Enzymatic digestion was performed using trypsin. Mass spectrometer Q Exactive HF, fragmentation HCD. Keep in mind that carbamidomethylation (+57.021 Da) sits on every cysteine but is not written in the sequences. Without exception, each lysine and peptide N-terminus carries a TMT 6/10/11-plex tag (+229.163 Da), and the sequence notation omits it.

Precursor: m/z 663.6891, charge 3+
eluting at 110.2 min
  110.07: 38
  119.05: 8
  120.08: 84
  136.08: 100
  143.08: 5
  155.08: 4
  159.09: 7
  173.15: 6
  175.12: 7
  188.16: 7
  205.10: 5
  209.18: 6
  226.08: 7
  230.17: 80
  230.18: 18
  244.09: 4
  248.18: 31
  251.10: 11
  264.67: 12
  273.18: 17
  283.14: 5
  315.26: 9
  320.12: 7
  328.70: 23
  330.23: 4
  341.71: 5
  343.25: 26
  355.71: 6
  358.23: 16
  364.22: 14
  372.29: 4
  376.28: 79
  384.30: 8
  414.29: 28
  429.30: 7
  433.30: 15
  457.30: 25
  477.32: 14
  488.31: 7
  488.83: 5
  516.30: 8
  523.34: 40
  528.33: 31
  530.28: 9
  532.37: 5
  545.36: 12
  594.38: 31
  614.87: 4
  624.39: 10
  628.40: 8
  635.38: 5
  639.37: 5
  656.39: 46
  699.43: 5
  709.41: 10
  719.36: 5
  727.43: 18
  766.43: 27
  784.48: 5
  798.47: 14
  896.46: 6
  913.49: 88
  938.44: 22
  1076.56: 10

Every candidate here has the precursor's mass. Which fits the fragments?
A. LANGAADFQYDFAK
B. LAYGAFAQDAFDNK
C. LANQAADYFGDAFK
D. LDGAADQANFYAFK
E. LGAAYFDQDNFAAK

LANQAADYFGDAFK, listed as C. Matched b and y fragment ions: 8 for A, 3 for B, 13 for C, 4 for D and 2 for E.

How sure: 99%
Annotated peaks: y1 (376.28) | y2 (523.34) | y3 (594.38) | y4 (709.41) | y5 (766.43) | b1 (343.25) | b2 (414.29) | b3 (528.33) | b4 (656.39) | b5 (727.43) | b6 (798.47) | b7 (913.49) | b8 (1076.56) | b4-17 (639.37) | b7-17 (896.46) | a1 (315.26) | a4 (628.40) | a5 (699.43) | int(AA) (143.08) | int(FG) (205.10) | int(GDA) (244.09) | int(FGD) (320.12) | F immonium (120.08) | Y immonium (136.08) | tag ion (230.17)